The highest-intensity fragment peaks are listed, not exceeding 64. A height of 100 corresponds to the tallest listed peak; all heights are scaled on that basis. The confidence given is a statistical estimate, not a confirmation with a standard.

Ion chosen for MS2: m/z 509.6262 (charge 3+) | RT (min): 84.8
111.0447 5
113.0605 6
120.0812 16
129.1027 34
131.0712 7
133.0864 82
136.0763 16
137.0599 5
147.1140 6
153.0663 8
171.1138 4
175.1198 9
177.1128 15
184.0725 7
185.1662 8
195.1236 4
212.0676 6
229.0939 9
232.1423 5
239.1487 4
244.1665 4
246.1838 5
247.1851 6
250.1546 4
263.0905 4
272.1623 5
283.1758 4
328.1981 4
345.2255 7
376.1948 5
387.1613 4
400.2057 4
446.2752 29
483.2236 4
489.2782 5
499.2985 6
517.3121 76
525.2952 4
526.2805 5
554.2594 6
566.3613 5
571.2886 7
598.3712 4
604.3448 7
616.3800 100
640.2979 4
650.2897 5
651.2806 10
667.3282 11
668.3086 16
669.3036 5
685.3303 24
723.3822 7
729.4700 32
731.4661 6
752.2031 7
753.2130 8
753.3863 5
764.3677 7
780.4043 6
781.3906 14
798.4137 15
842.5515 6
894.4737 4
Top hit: NNTGLANILVATLGR [almost certain, 99%]
Elemental formula: C65H115N21O21; Calculated mass: 1525.8576 Da; Precursor mass error: -0.6 ppm; Share of listed intensity explained: 53%; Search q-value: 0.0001; Protein: Small ribosomal subunit protein mS27 (MRP13, P12686); Location: 223-237; Order not shown by the fragments: T3-G4, L5-A6
Fragment ions: y6 at 616.3800; y5 at 517.3121; y7 at 729.4700; y4 at 446.2752; b7 at 685.3303; b7-NH3 at 668.3086; b8 at 798.4137; b8-NH3 at 781.3906; b2 at 229.0939; y1 at 175.1198; b6 at 571.2886; y3 at 345.2255; b6-NH3 at 554.2594; b2-NH3 at 212.0676; b8-H2O at 780.4043; y8 at 842.5515; y5-H2O at 499.2985; int. TGL at 272.1623; y2 at 232.1423; b9-NH3 at 894.4737; int. GL at 171.1138; y3-NH3 at 328.1981; b5-NH3 at 483.2236; b4 at 387.1613; y5-H2O^2 at 250.1546; y6-H2O at 598.3712

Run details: This one is from Saccharomyces cerevisiae. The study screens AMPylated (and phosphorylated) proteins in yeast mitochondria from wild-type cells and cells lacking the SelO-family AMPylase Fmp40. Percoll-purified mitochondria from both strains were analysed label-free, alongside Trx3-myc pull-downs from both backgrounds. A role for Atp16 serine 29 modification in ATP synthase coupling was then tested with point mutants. Conditions of this sample: material: mitochondria; method: Orbitrap Exploris 480, DDA positive mode. The protease here was trypsin.